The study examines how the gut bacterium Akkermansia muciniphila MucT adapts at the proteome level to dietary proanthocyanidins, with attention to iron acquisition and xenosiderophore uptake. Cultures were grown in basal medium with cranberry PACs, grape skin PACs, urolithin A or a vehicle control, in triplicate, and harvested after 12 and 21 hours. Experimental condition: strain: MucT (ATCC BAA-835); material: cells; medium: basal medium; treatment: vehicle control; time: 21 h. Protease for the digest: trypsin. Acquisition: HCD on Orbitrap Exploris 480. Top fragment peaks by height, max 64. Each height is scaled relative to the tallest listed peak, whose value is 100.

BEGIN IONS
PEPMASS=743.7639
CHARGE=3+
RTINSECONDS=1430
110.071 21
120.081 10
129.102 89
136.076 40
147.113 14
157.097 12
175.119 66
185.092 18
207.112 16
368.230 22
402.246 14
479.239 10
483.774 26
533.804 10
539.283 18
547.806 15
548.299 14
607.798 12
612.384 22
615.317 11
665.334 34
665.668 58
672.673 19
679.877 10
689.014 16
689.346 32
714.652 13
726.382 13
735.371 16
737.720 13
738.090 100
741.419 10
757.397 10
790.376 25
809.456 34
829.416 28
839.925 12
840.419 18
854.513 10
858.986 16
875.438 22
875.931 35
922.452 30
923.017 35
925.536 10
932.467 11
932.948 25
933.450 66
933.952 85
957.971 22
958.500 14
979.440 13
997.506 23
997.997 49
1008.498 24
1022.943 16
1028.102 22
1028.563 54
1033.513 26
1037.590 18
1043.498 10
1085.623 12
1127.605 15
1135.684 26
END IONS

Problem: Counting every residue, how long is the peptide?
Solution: Length: 18 residues.

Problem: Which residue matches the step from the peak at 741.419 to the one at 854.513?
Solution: Measured gap 113.094 versus residue mass 113.084: a match to leucine or isoleucine (L/I).

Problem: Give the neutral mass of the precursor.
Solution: That works out to 2228.270 Da: (m/z − 1.00728) × 3.

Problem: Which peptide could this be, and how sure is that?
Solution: RLQQHFRQPLAIEVQPLR 0.99

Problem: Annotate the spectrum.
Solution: 738.090 parent-NH3(3+) | 175.119 y_1 | 1028.563 y_17-NH3(2+) | 923.017 b_15(2+) | 809.456 b_13(2+) | 483.774 b_7(2+) | 1135.684 y_10 | 1028.102 b_17(2+) | 612.384 y_5 | 368.230 y_3-NH3 | 110.071 immonium H | 539.283 b_8-NH3(2+) | 858.986 b_14(2+) | 547.806 b_8(2+) | 925.536 y_8 | 679.877 b_11-NH3(2+) | 741.419 y_6 | 120.081 immonium F | 854.513 y_7

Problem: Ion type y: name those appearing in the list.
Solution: y1, y5, y6, y7, y8 and y10.

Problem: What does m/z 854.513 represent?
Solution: The annotation at m/z 854.513 is y_7, which stands for the last 7 residues (IEVQPLR), charge 1+.

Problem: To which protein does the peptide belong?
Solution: Multifunctional fusion protein (msrB, B2UQK3), residues 162 to 179.